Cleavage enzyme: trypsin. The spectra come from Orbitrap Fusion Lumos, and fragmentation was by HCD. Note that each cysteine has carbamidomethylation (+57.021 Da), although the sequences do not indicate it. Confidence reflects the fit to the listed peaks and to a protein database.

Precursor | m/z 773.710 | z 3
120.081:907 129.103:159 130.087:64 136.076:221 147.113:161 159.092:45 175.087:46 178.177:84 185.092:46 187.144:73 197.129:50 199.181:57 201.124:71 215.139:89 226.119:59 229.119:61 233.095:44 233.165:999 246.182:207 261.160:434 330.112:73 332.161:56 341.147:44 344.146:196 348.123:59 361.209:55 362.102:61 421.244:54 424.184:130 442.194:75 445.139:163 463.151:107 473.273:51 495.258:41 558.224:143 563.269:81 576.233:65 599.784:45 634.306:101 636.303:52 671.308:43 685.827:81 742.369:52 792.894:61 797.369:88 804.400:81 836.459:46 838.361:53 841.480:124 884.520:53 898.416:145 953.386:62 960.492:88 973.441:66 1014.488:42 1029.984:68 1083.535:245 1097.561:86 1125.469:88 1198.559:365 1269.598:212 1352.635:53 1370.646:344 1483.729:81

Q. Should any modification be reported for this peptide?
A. Yes, deamidation on N11.

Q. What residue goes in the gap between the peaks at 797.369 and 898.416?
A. A difference of 101.047 is observed; it matches threonine (T), residue mass 101.048.

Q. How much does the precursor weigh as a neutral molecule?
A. Mass (neutral) 2318.108 Da, computed as (m/z − 1.00728) × 3.

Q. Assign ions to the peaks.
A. immonium F at 120.081 | y1-18 at 129.103 | y1-17 at 130.087 | immonium Y at 136.076 | y1 at 147.113 | internal TI-28 at 187.144 | internal TI-18 at 197.129 | internal LD-28 at 201.124 | internal TI at 215.139 | internal LD at 229.119 | internal MT at 233.095 | a2 at 233.165 | y2 at 246.182 | b2 at 261.160 | internal DMT-18 at 330.112 | internal LDD at 344.146 | internal DMT at 348.123 | y3 at 361.209 | internal DDM at 362.102 | internal DDMT at 463.151 | y5 at 563.269 | y11^2 at 599.784 | y6 at 634.306 | y13^2 at 685.827 | y14^2 at 742.369 | y15^2 at 792.894 | y7 at 797.369 | y8 at 898.416 | y18^2 at 973.441 | y19^2 at 1029.984 | y10 at 1083.535 | y11 at 1198.559 | y12 at 1269.598 | y13-18 at 1352.635 | y13 at 1370.646 | y14 at 1483.729

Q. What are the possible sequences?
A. FLLDDMTITAN[+0.9840]GKTYASDDVK
Probability correct: 99%

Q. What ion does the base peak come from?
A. You are looking at a2 at m/z 233.165, which corresponds to the first 2 residues (FL), charge 1+, minus CO.

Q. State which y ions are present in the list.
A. y1, y2, y3, y5, y6, y7, y8, y10, y11, y12, y13, y14, y15, y18 and y19.